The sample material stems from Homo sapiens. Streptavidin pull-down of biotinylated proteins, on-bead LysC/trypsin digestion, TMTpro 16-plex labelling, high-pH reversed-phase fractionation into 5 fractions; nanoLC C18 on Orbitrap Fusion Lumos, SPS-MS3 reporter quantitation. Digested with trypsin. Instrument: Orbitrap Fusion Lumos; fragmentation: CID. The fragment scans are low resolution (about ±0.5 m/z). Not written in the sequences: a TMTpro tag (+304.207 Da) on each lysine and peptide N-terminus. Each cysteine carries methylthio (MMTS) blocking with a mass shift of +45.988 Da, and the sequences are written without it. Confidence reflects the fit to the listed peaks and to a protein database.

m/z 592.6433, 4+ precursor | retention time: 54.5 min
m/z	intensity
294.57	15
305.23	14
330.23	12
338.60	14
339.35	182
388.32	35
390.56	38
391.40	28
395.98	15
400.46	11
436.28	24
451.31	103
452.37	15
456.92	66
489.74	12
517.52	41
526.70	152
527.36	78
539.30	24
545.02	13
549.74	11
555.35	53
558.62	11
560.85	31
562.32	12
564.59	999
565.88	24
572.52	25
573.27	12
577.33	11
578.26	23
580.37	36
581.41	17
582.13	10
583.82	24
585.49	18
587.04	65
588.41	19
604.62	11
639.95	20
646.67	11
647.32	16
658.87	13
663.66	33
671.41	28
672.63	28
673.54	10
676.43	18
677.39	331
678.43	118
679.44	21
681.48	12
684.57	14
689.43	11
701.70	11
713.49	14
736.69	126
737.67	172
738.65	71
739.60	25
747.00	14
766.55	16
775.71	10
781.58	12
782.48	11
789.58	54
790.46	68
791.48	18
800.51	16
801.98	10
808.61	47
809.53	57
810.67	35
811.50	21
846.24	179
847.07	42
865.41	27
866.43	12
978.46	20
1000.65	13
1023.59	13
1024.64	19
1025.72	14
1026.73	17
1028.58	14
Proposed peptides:
#1 KKPTPIIPEK: secure
Error: +1.4 ppm
Intensity explained: 60%
From protein: Cordon-bleu protein-like 1 (COBLL1, Q53SF7)
Observed mass: 2366.544 Da
Order taken from the database: K2-I6
Ions assigned: 451.31: y1+ | 580.37: y2+ | 677.39: y3+ | 339.35: y3++ | 790.46: y4+ | 737.67: b1+ | 789.58: b6++ | 526.70: b6+++ | 846.24: b7++ | 564.59: b7+++ | 452.37: y1+ iso1 | 581.41: y2+ iso1 | 678.43: y3+ iso1 | 738.65: b1+ iso1 | 791.48: y4+ iso1